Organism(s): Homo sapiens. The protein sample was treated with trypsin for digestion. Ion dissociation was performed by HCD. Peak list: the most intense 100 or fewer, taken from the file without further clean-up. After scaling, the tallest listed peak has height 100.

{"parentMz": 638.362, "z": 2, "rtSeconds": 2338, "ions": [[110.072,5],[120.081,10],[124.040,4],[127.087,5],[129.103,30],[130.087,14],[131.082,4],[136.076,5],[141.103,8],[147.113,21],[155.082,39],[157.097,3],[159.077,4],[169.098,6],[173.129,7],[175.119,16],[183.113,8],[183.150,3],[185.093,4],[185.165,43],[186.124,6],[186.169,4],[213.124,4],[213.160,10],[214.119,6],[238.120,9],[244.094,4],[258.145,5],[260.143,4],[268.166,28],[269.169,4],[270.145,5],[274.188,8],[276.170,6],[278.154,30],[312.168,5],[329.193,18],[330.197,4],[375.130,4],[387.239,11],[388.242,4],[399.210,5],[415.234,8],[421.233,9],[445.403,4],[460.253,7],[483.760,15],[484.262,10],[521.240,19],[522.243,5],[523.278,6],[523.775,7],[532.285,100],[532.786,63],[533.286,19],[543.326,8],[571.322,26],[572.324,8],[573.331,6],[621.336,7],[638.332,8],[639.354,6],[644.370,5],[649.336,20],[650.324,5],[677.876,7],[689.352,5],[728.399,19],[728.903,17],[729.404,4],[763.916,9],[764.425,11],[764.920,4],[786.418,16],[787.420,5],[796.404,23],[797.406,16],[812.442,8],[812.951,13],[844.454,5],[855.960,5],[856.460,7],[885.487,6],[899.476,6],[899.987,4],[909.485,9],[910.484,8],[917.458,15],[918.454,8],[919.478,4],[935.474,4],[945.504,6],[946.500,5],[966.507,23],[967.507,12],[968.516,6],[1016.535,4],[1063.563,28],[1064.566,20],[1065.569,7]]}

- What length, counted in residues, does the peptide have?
  The peptide is 11 residues long.

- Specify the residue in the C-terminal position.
  K, lysine.

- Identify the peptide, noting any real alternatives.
  1) LVPGLFKNEMK [99%]

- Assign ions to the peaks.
  immonium F	120.081
internal-PG-CO	127.087
y1-H2O+	129.103
y1-NH3+	130.087
y1+	147.113
internal-PG	155.082
a2+	185.165
a2+ iso1	186.169
b2+	213.160
internal-NE	244.094
y2-H2O+	260.143
internal-PGL	268.166
internal-PGL iso1	269.169
internal-FK	276.170
y2+	278.154
internal-PGLF	415.234
y8++	483.760
y8++ iso1	484.262
y4+	521.240
y4+ iso1	522.243
y9-H2O++	523.278
y9-NH3++	523.775
y9++	532.285
y9++ iso1	532.786
y9++ iso2	533.286
internal-PGLFK	543.326
y5+	649.336
y6+	796.404
y6+ iso1	797.406
y7+	909.485
y7+ iso1	910.484
y8+	966.507
y8+ iso1	967.507
y8+ iso2	968.516
y9+	1063.563
y9+ iso1	1064.566
y9+ iso2	1065.569

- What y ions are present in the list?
  y1, y2, y4, y5, y6, y7, y8 and y9.

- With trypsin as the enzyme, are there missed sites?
  The chain stayed uncut after K7, which makes 1.

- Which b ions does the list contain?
  b2.